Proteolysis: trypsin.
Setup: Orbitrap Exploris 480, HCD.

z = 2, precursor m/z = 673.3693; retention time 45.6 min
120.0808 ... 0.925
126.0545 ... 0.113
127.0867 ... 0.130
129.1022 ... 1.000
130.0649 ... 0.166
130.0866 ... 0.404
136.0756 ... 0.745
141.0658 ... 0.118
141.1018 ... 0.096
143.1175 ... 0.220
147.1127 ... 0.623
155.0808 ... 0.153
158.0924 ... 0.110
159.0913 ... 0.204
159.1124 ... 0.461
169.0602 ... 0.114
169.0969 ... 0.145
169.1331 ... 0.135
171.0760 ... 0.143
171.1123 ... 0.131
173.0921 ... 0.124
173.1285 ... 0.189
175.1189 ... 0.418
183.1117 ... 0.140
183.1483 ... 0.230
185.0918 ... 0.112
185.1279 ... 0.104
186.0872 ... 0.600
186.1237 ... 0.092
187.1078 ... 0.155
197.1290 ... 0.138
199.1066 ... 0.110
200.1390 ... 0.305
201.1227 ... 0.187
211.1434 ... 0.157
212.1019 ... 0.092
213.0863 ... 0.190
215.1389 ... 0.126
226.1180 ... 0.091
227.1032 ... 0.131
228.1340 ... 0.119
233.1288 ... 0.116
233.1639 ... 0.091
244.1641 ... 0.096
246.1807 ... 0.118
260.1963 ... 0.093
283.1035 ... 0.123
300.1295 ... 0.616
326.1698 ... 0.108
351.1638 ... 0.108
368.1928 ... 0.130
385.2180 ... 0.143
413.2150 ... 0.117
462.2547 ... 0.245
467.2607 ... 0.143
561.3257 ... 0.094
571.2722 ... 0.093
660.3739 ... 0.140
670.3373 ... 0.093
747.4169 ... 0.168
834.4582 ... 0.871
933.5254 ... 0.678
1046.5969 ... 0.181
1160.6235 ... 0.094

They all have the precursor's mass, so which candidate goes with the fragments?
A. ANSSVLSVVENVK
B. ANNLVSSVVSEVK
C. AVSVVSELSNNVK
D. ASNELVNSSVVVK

Best fit: B
How many b and y ions does each candidate match? 3 for A, 12 for B, 3 for C and 2 for D.

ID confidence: confident
Peak labels: 129.1022 is y1-H2O | 130.0866 is y1-NH3 | 147.1127 is y1 | 158.0924 is a2 | 169.0602 is b2-NH3 | 186.0872 is b2 | 246.1807 is y2 | 283.1035 is b3-NH3 | 300.1295 is b3 | 385.2180 is a4 | 413.2150 is b4 | 462.2547 is y4 | 467.2607 is y9²⁺ | 561.3257 is y5 | 747.4169 is y7 | 834.4582 is y8 | 933.5254 is y9 | 1046.5969 is y10